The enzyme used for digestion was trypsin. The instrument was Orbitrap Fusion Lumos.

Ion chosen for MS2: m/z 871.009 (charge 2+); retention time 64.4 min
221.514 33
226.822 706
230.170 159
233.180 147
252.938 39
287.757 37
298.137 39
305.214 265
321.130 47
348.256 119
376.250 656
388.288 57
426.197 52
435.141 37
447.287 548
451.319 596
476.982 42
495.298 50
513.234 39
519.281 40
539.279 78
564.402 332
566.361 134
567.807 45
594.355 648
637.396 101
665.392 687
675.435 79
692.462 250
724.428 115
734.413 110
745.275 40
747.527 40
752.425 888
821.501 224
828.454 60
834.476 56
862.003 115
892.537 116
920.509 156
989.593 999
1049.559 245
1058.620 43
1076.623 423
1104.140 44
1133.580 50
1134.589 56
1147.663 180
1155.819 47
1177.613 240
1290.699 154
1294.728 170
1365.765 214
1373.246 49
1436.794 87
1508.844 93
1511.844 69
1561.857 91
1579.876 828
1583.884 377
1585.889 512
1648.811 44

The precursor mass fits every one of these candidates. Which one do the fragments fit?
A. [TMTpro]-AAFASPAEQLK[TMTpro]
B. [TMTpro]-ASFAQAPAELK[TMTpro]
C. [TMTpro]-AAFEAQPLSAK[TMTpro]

A, namely [TMTpro]-AAFASPAEQLK[TMTpro].

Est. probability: 99%
Annotation: 298.14 PAE internal, 305.21 whole tag, 348.26 a1, 376.25 b1, 426.20 PAEQ internal, 447.29 b2, 451.32 y1, 495.30 y6++, 539.28 PAEQL internal, 564.40 y2, 566.36 a3, 594.36 b3, 637.40 a4, 665.39 b4, 675.44 y3-NH3, 692.46 y3, 724.43 a5, 734.41 b5-H2O, 752.43 b5, 821.50 y4, 862.00 parent-H2O++, 892.54 y5, 920.51 b7, 989.59 y6, 1049.56 b8, 1058.62 y7-H2O, 1076.62 y7, 1147.66 y8, 1177.61 b9, 1290.70 b10, 1294.73 y9, 1365.77 y10